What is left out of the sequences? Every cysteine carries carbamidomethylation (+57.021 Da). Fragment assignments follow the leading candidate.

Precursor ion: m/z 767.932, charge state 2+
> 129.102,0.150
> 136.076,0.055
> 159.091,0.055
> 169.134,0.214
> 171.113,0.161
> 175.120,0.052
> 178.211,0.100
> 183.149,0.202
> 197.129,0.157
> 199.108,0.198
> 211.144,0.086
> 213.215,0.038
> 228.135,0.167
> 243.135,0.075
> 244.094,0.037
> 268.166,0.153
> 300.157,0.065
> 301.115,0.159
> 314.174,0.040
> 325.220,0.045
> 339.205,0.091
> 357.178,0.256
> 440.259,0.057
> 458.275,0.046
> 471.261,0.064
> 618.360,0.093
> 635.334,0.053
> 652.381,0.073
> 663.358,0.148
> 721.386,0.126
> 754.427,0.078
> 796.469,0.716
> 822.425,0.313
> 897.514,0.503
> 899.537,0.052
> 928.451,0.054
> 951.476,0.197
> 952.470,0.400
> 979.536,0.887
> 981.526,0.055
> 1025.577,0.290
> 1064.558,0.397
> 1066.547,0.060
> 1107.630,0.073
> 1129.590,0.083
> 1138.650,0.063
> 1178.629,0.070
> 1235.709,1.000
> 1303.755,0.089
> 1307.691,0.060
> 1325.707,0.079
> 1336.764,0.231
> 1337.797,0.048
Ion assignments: y1 +R = 175.120; y4 +SPV = 458.275; y7 +PLQ = 796.469; y8 +T = 897.514; y9 +Q = 1025.577; y10 +L = 1138.650; y11 +P = 1235.709; y11^2 = 618.360; y12 +T = 1336.764; b2 +TP = 199.108; b3 +T = 300.157; y4-H2O = 440.259; b7-H2O = 721.386; a2 = 171.113; int(PLQ) = 339.205
What it could be: {"TPTPLQTPLQSPVR": "high"}
Theoretical neutral mass: 1533.8515 Da; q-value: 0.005; Protein: Protein 4.1 homolog isoform X1 (LOC113494423, A0A7E5VJS5); Residues: 2031-2044; Termini: one end was not made by the enzyme; Residues the ladder does not order: T1-P2, P8-Q10, S11-V13

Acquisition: The study covers Spodoptera frugiperda and Trichoplusia ni. Recorded for this sample: strain: High Five; material: cells; extract: tryptic peptides, high pH reversed-phase prefractionated; method: MaxQuant Andromeda peak list, HCD FTMS. The enzyme used for digestion was trypsin. Peaks come from MaxQuant's processed lists, in which most multiply charged fragments are given as 1+.